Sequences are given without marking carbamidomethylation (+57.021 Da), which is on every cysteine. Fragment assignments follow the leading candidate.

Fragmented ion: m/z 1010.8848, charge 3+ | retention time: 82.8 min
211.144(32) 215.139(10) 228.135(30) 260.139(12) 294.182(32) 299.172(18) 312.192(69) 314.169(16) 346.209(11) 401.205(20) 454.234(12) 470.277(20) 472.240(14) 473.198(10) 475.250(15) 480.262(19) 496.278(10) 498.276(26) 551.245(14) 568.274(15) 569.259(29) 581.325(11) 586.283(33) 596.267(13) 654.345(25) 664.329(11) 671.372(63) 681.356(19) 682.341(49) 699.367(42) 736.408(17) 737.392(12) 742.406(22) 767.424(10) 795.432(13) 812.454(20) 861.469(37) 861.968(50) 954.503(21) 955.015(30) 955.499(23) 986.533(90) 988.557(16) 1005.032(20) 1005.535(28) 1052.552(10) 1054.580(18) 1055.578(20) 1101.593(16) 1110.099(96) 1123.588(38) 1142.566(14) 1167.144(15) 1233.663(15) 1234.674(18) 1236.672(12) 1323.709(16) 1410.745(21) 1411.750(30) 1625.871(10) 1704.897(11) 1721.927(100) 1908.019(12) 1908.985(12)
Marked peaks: 346.209 (y3) | 475.250 (y4) | 671.372 (y6) | 742.406 (y7) | 986.533 (y9) | 1123.588 (y10) | 1236.672 (y11) | 1323.709 (y12) | 1410.745 (y13) | 1721.927 (y16) | 861.469 (y16 2+) | 954.503 (y17 2+) | 1005.032 (y18 2+) | 1110.099 (y20 2+) | 228.135 (b2) | 299.172 (b3) | 586.283 (b6) | 699.367 (b7) | 812.454 (b8) | 654.345 (y6-NH3) | 1704.897 (y16-NH3) | 1101.593 (y20-NH3 2+) | 568.274 (b6-H2O) | 569.259 (b6-NH3) | 681.356 (b7-H2O) | 682.341 (b7-NH3) | 795.432 (b8-NH3) | 211.144 (IP internal) | 215.139 (IT internal) | 294.182 (PIT-H2O internal) | 312.192 (PIT internal) | 314.169 (AEL internal) | 401.205 (SAEL internal) | 454.234 (PVEQ internal) | 861.968 (y16 2+ 13C) | 1005.535 (y18 2+ 13C) | 1411.750 (y13 13C)
Putative peptide: LNASAELIPITWPTLSSIHPFAPVEQAK (confident)
Elemental formula: C141H220N34O40
Calculated monoisotopic mass: 3029.6226 Da
Precursor error: +3.3 ppm
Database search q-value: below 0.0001
Measured neutral mass: 3029.633 Da

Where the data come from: Digestion: trypsin. Fragmentation by HCD.